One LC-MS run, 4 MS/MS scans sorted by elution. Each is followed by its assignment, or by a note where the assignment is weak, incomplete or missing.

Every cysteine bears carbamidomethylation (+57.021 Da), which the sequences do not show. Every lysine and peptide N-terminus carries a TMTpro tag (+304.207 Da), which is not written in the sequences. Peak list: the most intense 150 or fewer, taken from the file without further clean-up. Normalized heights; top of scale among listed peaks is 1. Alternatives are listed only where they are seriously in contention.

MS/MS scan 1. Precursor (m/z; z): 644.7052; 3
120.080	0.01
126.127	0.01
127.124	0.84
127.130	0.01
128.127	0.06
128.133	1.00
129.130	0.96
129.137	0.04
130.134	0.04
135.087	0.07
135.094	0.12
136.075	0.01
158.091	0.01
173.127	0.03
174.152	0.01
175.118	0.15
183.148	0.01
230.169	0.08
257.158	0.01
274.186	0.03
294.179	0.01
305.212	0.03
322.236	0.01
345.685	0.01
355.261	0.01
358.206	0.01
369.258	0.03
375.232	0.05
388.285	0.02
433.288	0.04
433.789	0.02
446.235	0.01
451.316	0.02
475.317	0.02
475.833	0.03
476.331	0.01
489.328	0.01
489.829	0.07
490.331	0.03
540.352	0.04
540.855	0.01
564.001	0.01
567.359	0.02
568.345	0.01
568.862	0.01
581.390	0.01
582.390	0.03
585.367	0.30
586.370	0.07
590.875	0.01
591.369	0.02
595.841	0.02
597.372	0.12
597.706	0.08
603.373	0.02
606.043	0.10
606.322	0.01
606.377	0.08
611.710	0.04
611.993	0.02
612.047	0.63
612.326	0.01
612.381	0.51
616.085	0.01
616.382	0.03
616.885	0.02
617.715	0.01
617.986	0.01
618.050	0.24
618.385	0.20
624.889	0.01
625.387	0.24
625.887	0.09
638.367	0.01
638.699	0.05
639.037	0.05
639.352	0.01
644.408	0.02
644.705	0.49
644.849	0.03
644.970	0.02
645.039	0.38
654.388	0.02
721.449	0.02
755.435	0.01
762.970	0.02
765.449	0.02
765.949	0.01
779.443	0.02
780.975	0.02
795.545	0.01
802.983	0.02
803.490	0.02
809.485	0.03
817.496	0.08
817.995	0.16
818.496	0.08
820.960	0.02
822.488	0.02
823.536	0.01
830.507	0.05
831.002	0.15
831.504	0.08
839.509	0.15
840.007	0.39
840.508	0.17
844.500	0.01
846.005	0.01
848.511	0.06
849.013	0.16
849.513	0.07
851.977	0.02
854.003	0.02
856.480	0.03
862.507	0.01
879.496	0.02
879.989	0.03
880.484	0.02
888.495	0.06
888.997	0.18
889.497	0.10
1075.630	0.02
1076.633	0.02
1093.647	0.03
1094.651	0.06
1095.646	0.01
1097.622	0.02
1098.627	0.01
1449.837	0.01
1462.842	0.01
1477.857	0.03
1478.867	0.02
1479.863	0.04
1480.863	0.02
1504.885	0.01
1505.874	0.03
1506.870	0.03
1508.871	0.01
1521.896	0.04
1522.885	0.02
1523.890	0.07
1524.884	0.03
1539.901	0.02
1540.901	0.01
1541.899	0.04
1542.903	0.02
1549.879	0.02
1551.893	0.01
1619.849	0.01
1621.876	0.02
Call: KQITTS[+79.9663]PITVR - 99%
Fragment ions: 126.127 reporter; 127.124 reporter; 127.130 reporter; 128.127 reporter; 128.133 reporter; 129.130 reporter; 129.137 reporter; 130.134 reporter; 158.091 y1-NH3+; 175.118 y1+; 257.158 y2-NH3+; 274.186 y2+; 305.212 tag ion; 358.206 y3-NH3+; 369.258 b1++; 375.232 y3+; 433.288 b2++; 433.789 b2++ isotope; 489.829 b3++; 490.331 b3++ isotope; 540.352 b4++; 540.855 b4++ isotope; 567.359 y5-H2O+; 568.345 y5-NH3+; 585.367 y5+; 586.370 y5+ isotope; 590.875 b5++; 612.047 prec-H3PO4+++; 612.381 prec-H3PO4+++ isotope; 625.387 b6-H3PO4++; 625.887 b6-H3PO4++ isotope; 638.699 prec-H2O+++; 639.037 prec-H2O+++ isotope; 644.705 prec+++; 645.039 prec+++ isotope; 654.388 y6-H3PO4+; 755.435 y7-H3PO4+; 779.443 b8++; 780.975 b9-H3PO4++; 820.960 b9-H2O++; 830.507 b10-H3PO4++; 856.480 y8-H3PO4+; 879.496 b10++; 1097.622 y10-H3PO4+; 1098.627 y10-H3PO4+ isotope

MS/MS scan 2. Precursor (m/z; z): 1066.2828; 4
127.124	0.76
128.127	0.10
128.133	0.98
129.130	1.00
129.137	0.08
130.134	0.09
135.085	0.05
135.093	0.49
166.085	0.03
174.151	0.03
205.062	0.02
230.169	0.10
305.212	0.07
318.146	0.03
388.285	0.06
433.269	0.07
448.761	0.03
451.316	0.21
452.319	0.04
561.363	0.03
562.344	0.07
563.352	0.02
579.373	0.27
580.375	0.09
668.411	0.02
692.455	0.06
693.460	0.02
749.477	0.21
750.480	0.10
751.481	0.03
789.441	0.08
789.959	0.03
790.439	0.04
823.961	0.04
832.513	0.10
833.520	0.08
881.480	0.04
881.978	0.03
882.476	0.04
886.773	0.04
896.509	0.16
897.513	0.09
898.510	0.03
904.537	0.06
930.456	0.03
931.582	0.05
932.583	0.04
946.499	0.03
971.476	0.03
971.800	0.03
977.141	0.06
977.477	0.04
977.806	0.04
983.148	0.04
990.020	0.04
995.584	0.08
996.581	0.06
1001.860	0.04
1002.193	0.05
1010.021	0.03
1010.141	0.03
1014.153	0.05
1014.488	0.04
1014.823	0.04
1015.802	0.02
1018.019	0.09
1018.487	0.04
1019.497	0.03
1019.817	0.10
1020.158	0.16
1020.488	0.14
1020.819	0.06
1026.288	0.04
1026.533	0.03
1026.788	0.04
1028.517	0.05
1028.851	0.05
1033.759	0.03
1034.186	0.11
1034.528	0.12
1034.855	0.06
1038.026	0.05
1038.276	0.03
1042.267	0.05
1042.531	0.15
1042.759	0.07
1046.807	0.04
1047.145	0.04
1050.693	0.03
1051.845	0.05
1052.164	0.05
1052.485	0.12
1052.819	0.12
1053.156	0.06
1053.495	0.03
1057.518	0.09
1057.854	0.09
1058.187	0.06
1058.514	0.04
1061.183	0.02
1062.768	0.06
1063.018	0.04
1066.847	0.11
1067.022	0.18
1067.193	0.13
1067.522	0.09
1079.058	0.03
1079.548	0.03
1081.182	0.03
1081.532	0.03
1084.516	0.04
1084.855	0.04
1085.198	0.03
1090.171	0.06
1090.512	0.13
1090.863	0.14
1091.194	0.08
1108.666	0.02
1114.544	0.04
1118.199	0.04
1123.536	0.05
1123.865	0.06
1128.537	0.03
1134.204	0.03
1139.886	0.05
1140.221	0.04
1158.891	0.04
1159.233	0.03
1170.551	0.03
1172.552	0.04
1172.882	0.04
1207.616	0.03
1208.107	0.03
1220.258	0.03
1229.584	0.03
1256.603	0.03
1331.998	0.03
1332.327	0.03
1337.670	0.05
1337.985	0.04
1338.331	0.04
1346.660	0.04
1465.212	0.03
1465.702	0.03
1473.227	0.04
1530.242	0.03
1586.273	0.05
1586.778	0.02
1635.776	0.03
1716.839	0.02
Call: QLQDKLNES[+79.9663]DEQHQENEGTNQLVM[+15.9949]GIQK - 90%
Fragment ions: 127.124 reporter; 128.127 reporter; 128.133 reporter; 129.130 reporter; 129.137 reporter; 130.134 reporter; 305.212 tag ion; 318.146 int M[+15.9949]GI; 433.269 b1+; 448.761 y5++; 451.316 y1+; 452.319 y1+ isotope; 561.363 y2-H2O+; 562.344 y2-NH3+; 563.352 y2-NH3+ isotope; 579.373 y2+; 580.375 y2+ isotope; 692.455 y3+; 693.460 y3+ isotope; 749.477 y4+; 750.480 y4+ isotope; 751.481 y4+ 2nd isotope; 789.441 b4+; 790.439 b4+ isotope; 823.961 b9-H3PO4++; 832.513 y5-CH4SO+; 833.520 y5-CH4SO+ isotope; 881.480 b10-H3PO4++; 881.978 b10-H3PO4++ isotope; 882.476 b10-H3PO4++ 2nd isotope; 896.509 y5+; 897.513 y5+ isotope; 898.510 y5+ 2nd isotope; 930.456 b10++; 931.582 y6-CH4SO+; 932.583 y6-CH4SO+ isotope; 995.584 y6+; 996.581 y6+ isotope; 1010.021 b12-H3PO4++; 1052.164 b21+++; 1108.666 y7+

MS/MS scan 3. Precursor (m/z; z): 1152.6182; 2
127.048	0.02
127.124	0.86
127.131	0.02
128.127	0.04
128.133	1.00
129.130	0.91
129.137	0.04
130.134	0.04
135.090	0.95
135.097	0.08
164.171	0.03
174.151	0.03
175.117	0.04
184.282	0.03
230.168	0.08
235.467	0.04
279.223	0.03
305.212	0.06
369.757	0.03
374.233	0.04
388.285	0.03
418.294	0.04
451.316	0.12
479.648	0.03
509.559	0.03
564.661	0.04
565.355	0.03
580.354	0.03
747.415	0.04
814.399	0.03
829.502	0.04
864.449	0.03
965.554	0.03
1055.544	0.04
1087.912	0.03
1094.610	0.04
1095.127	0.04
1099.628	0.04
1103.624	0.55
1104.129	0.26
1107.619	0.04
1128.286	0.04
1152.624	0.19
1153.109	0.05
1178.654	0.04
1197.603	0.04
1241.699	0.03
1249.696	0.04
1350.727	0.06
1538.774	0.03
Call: S[+79.9663]TQLLQAAAAEASLNK - 90%; or ST[+79.9663]QLLQAAAAEASLNK - 5%
These differ only in where the modification sits.
Fragment ions under the best match: 127.124 reporter; 127.131 reporter; 128.127 reporter; 128.133 reporter; 129.130 reporter; 129.137 reporter; 130.134 reporter; 305.212 tag ion; 451.316 y1+; 565.355 y2+; 814.399 b4+; 829.502 b5-H3PO4+; 965.554 y6+; 1055.544 b6+; 1099.628 b8-H3PO4+; 1103.624 prec-H3PO4++; 1104.129 prec-H3PO4++ isotope; 1107.619 y8+; 1178.654 y9+; 1197.603 b8+; 1241.699 b10-H3PO4+; 1249.696 y10+

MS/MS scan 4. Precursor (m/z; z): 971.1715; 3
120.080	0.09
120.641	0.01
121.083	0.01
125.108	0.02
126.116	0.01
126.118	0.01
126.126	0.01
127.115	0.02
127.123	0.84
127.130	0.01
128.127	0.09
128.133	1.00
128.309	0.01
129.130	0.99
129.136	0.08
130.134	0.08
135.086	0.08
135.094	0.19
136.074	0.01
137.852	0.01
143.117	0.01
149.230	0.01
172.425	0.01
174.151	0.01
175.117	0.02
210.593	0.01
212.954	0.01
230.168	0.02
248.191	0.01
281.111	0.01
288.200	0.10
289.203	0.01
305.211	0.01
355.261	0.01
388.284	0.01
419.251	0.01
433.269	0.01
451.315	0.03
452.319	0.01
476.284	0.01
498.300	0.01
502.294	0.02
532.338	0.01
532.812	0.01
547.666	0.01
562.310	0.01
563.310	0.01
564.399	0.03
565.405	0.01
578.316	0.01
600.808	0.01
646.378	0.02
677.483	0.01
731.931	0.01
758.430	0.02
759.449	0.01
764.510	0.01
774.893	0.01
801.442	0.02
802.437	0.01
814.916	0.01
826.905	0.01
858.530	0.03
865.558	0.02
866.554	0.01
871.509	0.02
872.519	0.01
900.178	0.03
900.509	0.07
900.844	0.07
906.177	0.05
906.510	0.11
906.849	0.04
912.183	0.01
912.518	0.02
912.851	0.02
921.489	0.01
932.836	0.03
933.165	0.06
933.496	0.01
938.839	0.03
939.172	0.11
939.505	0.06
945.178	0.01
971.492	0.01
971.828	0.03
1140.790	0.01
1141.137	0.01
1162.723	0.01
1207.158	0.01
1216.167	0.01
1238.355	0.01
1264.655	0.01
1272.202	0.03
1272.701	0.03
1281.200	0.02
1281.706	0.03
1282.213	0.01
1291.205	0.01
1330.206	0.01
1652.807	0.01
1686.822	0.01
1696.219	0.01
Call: QEPVITDSY[+79.9663]SGSTPSITSLIK - 45%; or QEPVITDS[+79.9663]YSGSTPSITSLIK - 15%; or QEPVIT[+79.9663]DSYSGSTPSITSLIK - 10%; or QEPVITDSYSGST[+79.9663]PSITSLIK - 5%
These differ only in where the modification sits.
Fragment ions under the best match: 126.116 reporter; 126.118 reporter; 126.126 reporter; 127.123 reporter; 127.130 reporter; 128.127 reporter; 128.133 reporter; 129.130 reporter; 129.136 reporter; 130.134 reporter; 136.074 Imm-Y; 305.211 tag ion; 433.269 b1+; 451.315 y1+; 452.319 y1+ isotope; 562.310 b2+; 563.310 b2+ isotope; 564.399 y2+; 565.405 y2+ isotope; 677.483 y3+; 758.430 b4+; 764.510 y4+; 865.558 y5+; 866.554 y5+ isotope; 871.509 b5+; 872.519 b5+ isotope; 1162.723 y8+

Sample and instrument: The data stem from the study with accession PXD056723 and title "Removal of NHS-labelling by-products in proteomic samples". The study's record names Homo sapiens and Bos taurus. Sample details: strain: Expi293; material: cell line tryptic peptides; treatment: pooled quench conditions; extract: phosphopeptide enriched (Zr IMAC); pooled channels: Tris, hydroxylamine, methylamine quench. Proteins were subjected to digestion with trypsin. The mass spectrometer used was Orbitrap Ascend, with HCD as the fragmentation method.